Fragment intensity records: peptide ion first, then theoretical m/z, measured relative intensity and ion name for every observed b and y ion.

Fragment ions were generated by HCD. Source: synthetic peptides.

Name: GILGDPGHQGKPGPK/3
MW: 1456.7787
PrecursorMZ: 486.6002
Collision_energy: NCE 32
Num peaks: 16
171.113 10 b2
244.166 2 y2
284.197 1 b3
301.187 1 y3
398.240 10 y4
424.741 9 y8 2+
453.251 4 y9 2+
501.778 100 y10 2+
559.291 4 y11 2+
583.356 6 y6
587.802 22 y12 2+
644.344 41 y13 2+
711.415 5 y7
848.474 1 y8
905.495 2 y9
1002.548 1 y10

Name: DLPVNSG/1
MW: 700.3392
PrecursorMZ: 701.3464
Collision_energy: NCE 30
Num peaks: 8
229.118 3 b2
277.114 12 y3
326.171 18 b3
376.183 1 y4
425.239 9 b4
473.235 100 y5
539.282 3 b5
626.314 5 b6

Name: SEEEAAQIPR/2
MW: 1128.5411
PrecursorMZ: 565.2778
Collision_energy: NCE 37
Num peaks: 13
175.119 16 y1
217.082 86 b2
272.172 77 y2
346.124 20 b3
385.256 29 y3
475.167 5 b4
513.314 39 y4
546.204 2 b5
584.352 75 y5
617.241 2 b6
655.389 100 y6
784.431 67 y7
913.474 73 y8

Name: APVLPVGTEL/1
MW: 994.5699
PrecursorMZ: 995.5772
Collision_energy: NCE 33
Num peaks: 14
169.097 23 b2
261.145 6 y2
268.166 70 b3
362.192 3 y3
381.250 36 b4
419.214 6 y4
478.302 10 b5
518.282 5 y5
577.371 8 b6
615.335 100 y6
634.392 3 b7
728.419 17 y7
735.440 2 b8
864.483 2 b9

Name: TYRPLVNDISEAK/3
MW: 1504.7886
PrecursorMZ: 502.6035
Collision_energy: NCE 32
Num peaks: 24
147.113 13 y1
211.113 2 b3 2+
218.150 38 y2
259.640 2 b4 2+
265.118 4 b2
274.158 1 y5 2+
316.182 7 b5 2+
347.193 8 y3
365.716 6 b6 2+
421.219 20 b3
422.737 4 b7 2+
434.225 73 y4
480.251 4 b8 2+
518.272 3 b4
547.309 30 y5
621.346 16 y11 2+
631.356 100 b5
662.336 28 y6
702.878 10 y12 2+
730.425 33 b6
776.378 41 y7
844.468 5 b7
875.447 3 y8
959.495 23 b8

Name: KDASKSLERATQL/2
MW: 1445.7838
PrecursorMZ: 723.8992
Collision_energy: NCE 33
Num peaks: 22
132.102 3 y1
244.129 22 b2
260.160 7 y2
315.166 19 b3
402.198 11 b4
523.304 7 y9 2+
530.293 29 b5
566.820 5 y10 2+
588.346 15 y5
594.323 15 b11 2+
602.338 22 y11 2+
617.325 5 b6
658.352 36 b12 2+
659.852 33 y12 2+
717.389 20 y6
830.473 24 y7
859.452 4 b8
917.505 100 y8
1045.600 29 y9
1132.632 27 y10
1203.669 25 y11
1318.696 21 y12

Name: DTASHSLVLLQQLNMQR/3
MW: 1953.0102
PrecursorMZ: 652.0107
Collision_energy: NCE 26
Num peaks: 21
175.119 11 y1
303.178 11 y2
406.201 5 b8 2+
434.218 16 y3
459.235 11 y7 2+
462.743 21 b9 2+
515.777 5 y8 2+
519.285 16 b10 2+
548.261 68 y4
583.314 11 b11 2+
647.344 21 b12 2+
661.345 68 y5
703.886 5 b13 2+
712.326 21 b7
789.404 74 y6
811.394 74 b8
917.462 47 y7
924.479 100 b9
1030.546 11 y8
1037.563 37 b10
1165.621 11 b11

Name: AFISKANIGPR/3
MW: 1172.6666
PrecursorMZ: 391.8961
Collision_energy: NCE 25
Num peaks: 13
175.119 1 y1
219.113 18 b2
272.172 3 y2
329.193 13 y3
378.230 23 y7 2+
421.746 81 y8 2+
442.277 4 y4
478.288 100 y9 2+
551.822 19 y10 2+
556.320 12 y5
627.357 35 y6
755.452 10 y7
842.484 14 y8

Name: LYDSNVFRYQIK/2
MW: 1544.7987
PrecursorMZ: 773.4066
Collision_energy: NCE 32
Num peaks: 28
147.113 41 y1
260.197 33 y2
277.155 34 b2
388.255 6 y3
392.182 25 b3
477.282 1 y7 2+
479.214 6 b4
498.251 2 b8 2+
534.303 6 y8 2+
551.319 12 y4
577.819 49 y9 2+
579.783 2 b9 2+
593.257 5 b5
635.333 31 y10 2+
643.812 10 b10 2+
692.325 8 b6
707.420 17 y5
716.865 44 y11 2+
854.488 56 y6
953.557 26 y7
995.495 17 b8
1067.600 23 y8
1154.632 43 y9
1158.558 14 b9
1269.659 100 y10
1286.616 52 b10
1399.700 18 b11
1432.722 17 y11

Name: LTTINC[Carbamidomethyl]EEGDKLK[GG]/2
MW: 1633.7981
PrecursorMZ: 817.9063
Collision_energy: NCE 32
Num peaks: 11
215.139 24 b2
316.187 12 b3
502.335 29 y3
617.362 9 y4
674.383 29 y5
803.426 24 y6
932.468 30 y7
1092.499 47 y8
1206.542 100 y9
1319.626 13 y10
1420.674 17 y11

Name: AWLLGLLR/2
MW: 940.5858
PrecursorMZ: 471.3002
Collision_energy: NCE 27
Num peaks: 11
175.119 3 y1
258.124 77 b2
288.203 2 y2
342.742 1 y6 2+
371.208 21 b3
401.287 3 y3
435.782 2 y7 2+
458.309 47 y4
484.292 1 b4
571.393 63 y5
684.477 100 y6